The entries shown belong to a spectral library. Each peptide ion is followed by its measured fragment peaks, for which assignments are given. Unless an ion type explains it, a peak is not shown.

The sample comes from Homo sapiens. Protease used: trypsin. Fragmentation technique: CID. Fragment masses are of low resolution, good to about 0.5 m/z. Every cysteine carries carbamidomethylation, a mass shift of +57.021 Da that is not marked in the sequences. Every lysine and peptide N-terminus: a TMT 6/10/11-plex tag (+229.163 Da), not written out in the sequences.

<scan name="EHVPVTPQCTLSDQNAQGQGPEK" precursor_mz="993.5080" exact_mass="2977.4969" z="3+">
<productMz>359.10 376.18 496.32 567.24 595.29 596.29 602.29 603.17 659.31 660.29 746.35 787.27 791.31 792.50 844.36 845.36 847.33 874.35 892.37 893.53 911.77 968.82 972.37 973.43 1044.44 1068.44 1096.67 1157.57 1193.01 1285.55 1286.60</productMz>
<int>8 21 24 12 89 28 32 11 99 38 10 14 48 22 80 35 25 29 43 27 34 39 22 18 74 100 12 17 47 13 12</int>
<annotation>"b1" "y1" "b2" "a3" "b3" "b3 M+1" "y3" "y3 M+1" "y4" "y4 M+1" "b11^2" "y5" "b5" "b5 M+1" "y6" "y6 M+1" "b13^2" "y22^3 or b6-18" "b6" "b6 M+1" "b14^2" "b15^2" "y7" "y7 M+1" "y17^2" "b17^2" "b18^2" "y9" "y20^2" "y10" "y10 M+1"</annotation>
</scan>
Confidence in the match: 99%

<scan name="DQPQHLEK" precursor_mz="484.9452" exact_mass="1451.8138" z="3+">
<productMz>376.62 378.55 418.58 473.42 474.94 505.51 539.52 554.96 618.42 619.49 755.37 756.47</productMz>
<int>28 48 100 38 28 97 19 8 68 11 16 4</int>
<annotation>"y1" "y4^2" "b5^2" "b2" "b6^2" "y2" "b7^2" "y7^2" "y3" "y3 M+1" "y4" "y4 M+1"</annotation>
</scan>
Confidence in the match: 99%